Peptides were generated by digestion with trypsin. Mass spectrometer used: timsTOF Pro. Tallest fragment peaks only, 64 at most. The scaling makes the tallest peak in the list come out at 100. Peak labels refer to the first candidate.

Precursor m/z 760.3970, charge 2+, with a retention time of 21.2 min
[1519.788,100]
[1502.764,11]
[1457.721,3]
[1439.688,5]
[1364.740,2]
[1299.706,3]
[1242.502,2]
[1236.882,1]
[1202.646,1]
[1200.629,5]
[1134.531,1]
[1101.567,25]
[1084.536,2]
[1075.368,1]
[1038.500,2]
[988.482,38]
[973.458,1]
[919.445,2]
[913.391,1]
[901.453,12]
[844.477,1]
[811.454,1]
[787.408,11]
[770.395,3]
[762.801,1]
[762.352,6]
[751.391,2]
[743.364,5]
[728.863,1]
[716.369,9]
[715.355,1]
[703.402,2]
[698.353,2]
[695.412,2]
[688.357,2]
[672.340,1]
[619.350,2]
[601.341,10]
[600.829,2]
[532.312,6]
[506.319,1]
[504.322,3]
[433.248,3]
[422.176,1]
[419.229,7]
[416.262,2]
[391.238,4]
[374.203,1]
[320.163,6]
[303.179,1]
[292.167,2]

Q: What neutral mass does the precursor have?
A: First m/z − 1.00728, then × 2: 1518.779 Da.

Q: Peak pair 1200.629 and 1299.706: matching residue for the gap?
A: The match is valine (V): gap 99.077, residue mass 99.068.

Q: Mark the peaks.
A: [(303.179, "y(2) +QR"), (416.262, "y(3) +I"), (601.341, "y(5) +GQ"), (716.369, "y(6) +D"), (787.408, "y(7) +A"), (901.453, "y(8) +N"), (988.482, "y(9) +S"), (1101.567, "y(10) +I"), (1200.629, "y(11) +V"), (600.829, "y(11)++"), (1299.706, "y(12) +V"), (320.163, "b(3) +YGV"), (419.229, "b(4) +V"), (532.312, "b(5) +I"), (619.350, "b(6) +S"), (919.445, "b(9) +NAD"), (698.353, "y(6)-H2O"), (1084.536, "y(10)-NH3"), (292.167, "a(3)"), (504.322, "a(5)"), (751.391, "precursor-H2O++"), (1519.788, "precursor")]

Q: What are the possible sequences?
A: YGVVISNADGQIQR
Certainty: 0.99

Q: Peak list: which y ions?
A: y2, y3, y5, y6, y7, y8, y9, y10, y11 and y12.

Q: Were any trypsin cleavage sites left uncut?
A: No.

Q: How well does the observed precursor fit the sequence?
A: We calculate m/z 760.3968, so the error is +0.3 ppm.